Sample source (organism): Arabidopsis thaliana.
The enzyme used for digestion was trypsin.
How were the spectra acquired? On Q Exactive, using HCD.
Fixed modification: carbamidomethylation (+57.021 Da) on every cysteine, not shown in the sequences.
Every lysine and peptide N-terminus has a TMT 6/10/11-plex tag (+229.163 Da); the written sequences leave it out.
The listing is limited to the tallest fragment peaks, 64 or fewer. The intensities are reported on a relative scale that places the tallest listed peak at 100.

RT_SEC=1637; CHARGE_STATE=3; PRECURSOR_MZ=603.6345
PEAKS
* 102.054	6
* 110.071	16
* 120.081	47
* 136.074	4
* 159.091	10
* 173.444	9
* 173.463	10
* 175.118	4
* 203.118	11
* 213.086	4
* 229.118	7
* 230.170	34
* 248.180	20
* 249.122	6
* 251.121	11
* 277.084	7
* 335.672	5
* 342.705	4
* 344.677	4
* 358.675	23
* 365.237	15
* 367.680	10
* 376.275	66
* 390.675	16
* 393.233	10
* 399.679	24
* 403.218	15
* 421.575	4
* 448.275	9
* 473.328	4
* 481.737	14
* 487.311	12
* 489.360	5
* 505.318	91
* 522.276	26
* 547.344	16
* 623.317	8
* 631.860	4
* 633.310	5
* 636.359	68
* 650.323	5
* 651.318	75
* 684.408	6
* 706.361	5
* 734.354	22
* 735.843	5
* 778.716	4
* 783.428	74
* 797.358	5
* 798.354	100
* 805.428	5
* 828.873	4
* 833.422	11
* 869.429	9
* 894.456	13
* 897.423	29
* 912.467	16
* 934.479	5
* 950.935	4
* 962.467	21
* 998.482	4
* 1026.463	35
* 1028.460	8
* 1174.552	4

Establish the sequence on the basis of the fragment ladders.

Precursor: m/z 603.6345; charge: 3+; neutral mass: 1807.882 Da.

y fragments, read from the C-terminus, starting with one water and one proton (19.018):
y1 376.275: +357.257 = K(+229.16)
y2 505.318: +129.043 = E
y3 636.359: +131.041 = M
y4 783.428: +147.069 = F
y5 912.467: +129.039 = E
From the last y ion to the intact peptide (MH+): 896.42 = a stretch of undetermined residues

The b series is read from the N-terminus and starts from a proton (1.007):
b1 393.233: +392.226 = Y with the terminal +229.16
b2 522.276: +129.043 = E
b3 651.318: +129.042 = E
b4 798.354: +147.036 = M(+15.99)
b5 897.423: +99.069 = V
b6 1026.463: +129.040 = E

The match is YEEM(+15.99)VEFMEK (calculated mass 1807.878 Da).

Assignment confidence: near certain, 99%
Peak assignments:
mz,ion
102.054,Imm-E
120.081,Imm-F
136.074,Imm-Y
229.118,internal-VE
230.170,cleaved tag
277.084,internal-EM(+15.99)
365.237,a1
376.275,y1
393.233,b1
487.311,y2-H2O
505.318,y2
522.276,b2
633.310,b3-H2O
636.359,y3
651.318,b3
734.354,b4-CH4SO
783.428,y4
798.354,b4
833.422,b5-CH4SO
869.429,a5
894.456,y5-H2O
897.423,b5
912.467,y5
962.467,b6-CH4SO
1026.463,b6